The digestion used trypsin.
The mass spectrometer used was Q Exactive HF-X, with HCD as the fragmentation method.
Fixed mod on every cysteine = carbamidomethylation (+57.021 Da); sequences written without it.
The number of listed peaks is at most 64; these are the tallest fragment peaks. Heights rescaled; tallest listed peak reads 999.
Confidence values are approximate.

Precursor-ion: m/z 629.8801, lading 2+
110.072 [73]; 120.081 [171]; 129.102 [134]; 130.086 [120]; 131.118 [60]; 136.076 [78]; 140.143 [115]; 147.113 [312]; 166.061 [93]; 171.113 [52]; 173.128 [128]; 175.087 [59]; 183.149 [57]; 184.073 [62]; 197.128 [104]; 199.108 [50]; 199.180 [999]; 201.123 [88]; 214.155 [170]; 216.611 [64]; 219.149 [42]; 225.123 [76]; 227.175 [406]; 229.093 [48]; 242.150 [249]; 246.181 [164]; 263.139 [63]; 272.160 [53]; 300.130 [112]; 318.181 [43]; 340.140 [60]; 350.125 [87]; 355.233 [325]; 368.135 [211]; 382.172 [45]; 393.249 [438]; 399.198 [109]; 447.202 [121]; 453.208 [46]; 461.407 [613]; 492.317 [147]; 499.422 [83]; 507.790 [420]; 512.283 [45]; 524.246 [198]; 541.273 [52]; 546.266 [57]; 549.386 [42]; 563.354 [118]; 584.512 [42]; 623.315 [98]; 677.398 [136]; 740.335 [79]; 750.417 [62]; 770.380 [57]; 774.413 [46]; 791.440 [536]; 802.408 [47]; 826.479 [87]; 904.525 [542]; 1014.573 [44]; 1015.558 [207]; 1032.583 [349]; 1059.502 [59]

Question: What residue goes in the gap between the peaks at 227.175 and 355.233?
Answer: Peak-to-peak difference 128.058; matches glutamine (Q), residue mass 128.059.

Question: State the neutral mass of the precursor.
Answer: A neutral mass of 1257.746 Da follows from (m/z − 1.00728) × 2.

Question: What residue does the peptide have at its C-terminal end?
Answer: Lysine (K)

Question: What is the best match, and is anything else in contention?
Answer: {"LLQINNAVFVK": 0.99}

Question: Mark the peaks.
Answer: 120.08 F immonium, 129.10 y(1)-18, 130.09 y(1)-17, 147.11 y(1), 171.11 internal AV, 199.18 a(2), 214.16 internal LQ-28, 227.18 b(2), 229.09 internal NN, 242.15 internal LQ, 246.18 y(2), 300.13 internal NNA, 318.18 internal AVF, 355.23 b(3), 393.25 y(3), 399.20 internal NNAV, 492.32 y(4), 563.35 y(5), 677.40 y(6), 750.42 b(7)-17, 774.41 y(7)-17, 791.44 y(7), 904.53 y(8), 1015.56 y(9)-17, 1032.58 y(9)

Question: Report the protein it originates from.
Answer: 60s ribosomal protein l7 (A0A0F7SQN3), residues 115 to 125 (shared; other genes: 1).

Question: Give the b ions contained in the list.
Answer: b2 and b3.

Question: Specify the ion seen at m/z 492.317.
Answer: m/z 492.317 is labelled y(4), which refers to the last 4 residues (VFVK), charge 1+.